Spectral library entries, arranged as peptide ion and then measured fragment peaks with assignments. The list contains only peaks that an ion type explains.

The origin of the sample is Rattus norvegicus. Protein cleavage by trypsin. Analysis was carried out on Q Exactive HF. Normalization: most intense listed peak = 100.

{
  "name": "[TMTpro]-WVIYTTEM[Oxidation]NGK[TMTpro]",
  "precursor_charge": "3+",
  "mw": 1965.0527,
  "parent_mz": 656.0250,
  "MZ": [703.446, 590.362, 136.076, 508.341, 866.509, 622.385, 491.294, 451.320, 705.421, 949.547, 769.419, 967.557, 1050.594, 605.358, 305.214, 185.092, 463.299, 838.515, 675.451, 834.463, 562.368, 247.108, 259.075, 376.700, 935.511, 752.393, 231.097, 898.462, 203.103, 262.086, 213.087, 277.085, 1197.645, 1179.639, 265.118],
  "ab": [100, 73, 50, 33, 32, 30, 28, 14, 12, 12, 11, 10, 10, 10, 8, 7, 6, 6, 5, 5, 5, 5, 4, 4, 3, 3, 3, 3, 3, 3, 3, 3, 2, 2, 2],
  "assignment": ["b(3)", "b(2)", "imm(Y)", "y(2)", "b(4)", "y(3)", "b(1)", "y(1)", "y(4)-CH4SO", "b(5)-H2O", "y(4)", "b(5)", "b(6)-H2O", "y(3)-NH3", "tag ion", "int TT-H2O", "a(1)", "a(4)", "a(3)", "y(5)-CH4SO", "a(2)", "int YT-H2O", "int EM[Oxidation]-H2O", "y(4)-NH3²⁺", "y(6)-CH4SO", "y(4)-NH3", "int TE", "y(5)", "int TT", "int M[Oxidation]N", "int TE-H2O", "int EM[Oxidation]", "b(7)", "b(7)-H2O", "int YT"]
}
Probability correct: 99%

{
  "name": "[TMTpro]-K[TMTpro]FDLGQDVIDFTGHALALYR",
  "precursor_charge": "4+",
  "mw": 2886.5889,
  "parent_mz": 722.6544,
  "MZ": [120.081, 1412.802, 1739.982, 1511.871, 110.071, 1263.648, 900.505, 999.612, 1001.553, 1148.622, 843.484, 136.076, 706.426, 1112.696, 635.389, 305.214, 1376.734],
  "ab": [100, 97, 45, 43, 36, 34, 30, 27, 27, 24, 24, 23, 21, 20, 20, 16, 15],
  "assignment": ["imm(F)", "b(7)", "b(10)", "b(8)", "imm(H)", "y(11)", "y(8)", "b(3)", "y(9)", "y(10)", "y(7)", "imm(Y)", "y(6)", "b(4)", "y(5)", "tag ion", "y(12)"]
}
Probability correct: 99%

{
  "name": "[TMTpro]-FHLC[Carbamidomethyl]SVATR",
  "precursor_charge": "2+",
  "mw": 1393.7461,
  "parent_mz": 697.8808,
  "MZ": [1394.751, 943.477, 110.071, 175.119, 589.341, 452.283, 806.419, 693.335, 931.477, 305.214, 862.456, 1030.545, 424.288, 475.248, 702.426, 688.875, 533.304, 560.302, 561.347, 158.092, 276.166, 1202.632, 926.450, 1119.591, 1048.556, 949.492],
  "ab": [100, 15, 13, 13, 9, 8, 8, 7, 6, 6, 5, 5, 4, 4, 4, 3, 3, 3, 3, 2, 2, 2, 2, 2, 2, 2],
  "assignment": ["precursor", "y(8)", "imm(H)", "y(1)", "b(2)", "b(1)", "y(7)", "y(6)", "b(5)-H2O", "tag ion", "b(4)", "b(6)-H2O", "a(1)", "b(5)²⁺", "b(3)", "precursor-H2O²⁺", "y(5)", "b(7)²⁺", "a(2)", "y(1)-NH3", "y(2)", "b(8)-H2O", "y(8)-NH3", "b(7)", "b(6)", "b(5)"]
}
Probability correct: 99%